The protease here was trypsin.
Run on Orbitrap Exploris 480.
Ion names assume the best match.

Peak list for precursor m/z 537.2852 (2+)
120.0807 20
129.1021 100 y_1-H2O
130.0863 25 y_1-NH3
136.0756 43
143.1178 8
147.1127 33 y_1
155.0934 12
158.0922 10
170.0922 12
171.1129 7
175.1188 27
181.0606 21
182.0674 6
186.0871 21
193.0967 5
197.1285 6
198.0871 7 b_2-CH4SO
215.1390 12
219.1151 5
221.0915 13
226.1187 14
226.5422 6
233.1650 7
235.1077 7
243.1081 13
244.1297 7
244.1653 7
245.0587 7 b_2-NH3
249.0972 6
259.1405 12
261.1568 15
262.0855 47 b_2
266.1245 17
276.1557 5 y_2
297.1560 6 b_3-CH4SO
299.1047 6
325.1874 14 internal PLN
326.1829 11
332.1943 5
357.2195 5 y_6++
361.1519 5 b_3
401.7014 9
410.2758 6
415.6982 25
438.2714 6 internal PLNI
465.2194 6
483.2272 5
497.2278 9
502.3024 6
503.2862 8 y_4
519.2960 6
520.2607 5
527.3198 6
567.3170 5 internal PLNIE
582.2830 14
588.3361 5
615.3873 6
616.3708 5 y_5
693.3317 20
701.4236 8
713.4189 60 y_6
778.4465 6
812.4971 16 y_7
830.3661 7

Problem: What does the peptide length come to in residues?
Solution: The peptide is 9 residues long.

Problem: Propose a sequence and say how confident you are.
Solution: NM[Oxidation]VPLNIEK
Confidence in the match: 99%

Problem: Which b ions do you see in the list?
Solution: b2 and b3.

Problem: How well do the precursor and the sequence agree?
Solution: Expected m/z 537.2866; deviation -2.6 ppm.

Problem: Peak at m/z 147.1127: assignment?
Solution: Peak m/z 147.1127 -> y_1: the last residue (K), charge 1+.

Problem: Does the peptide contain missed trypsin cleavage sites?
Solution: Count: 0.